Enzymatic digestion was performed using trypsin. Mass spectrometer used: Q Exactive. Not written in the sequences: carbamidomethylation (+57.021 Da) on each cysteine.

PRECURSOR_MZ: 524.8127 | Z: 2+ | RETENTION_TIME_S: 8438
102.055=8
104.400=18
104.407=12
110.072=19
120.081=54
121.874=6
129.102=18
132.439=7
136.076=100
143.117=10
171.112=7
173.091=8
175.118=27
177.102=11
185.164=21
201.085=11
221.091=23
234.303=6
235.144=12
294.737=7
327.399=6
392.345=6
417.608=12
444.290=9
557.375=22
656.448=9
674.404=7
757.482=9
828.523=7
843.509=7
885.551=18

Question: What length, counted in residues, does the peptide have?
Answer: A total of 10 residues.

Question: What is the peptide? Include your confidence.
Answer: YGATVIGLVR (99%)

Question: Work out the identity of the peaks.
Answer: Imm-Y (136.08), int(IG-CO) (143.12), int(IG) (171.11), int(AT) (173.09), y1 (175.12), b2 (221.09), y4 (444.29), y5 (557.38), y6 (656.45), y7 (757.48), y8 (828.52), y9 (885.55)

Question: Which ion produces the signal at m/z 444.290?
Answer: The ion y4 gives the peak at m/z 444.290; it corresponds to the last 4 residues (GLVR), charge 1+.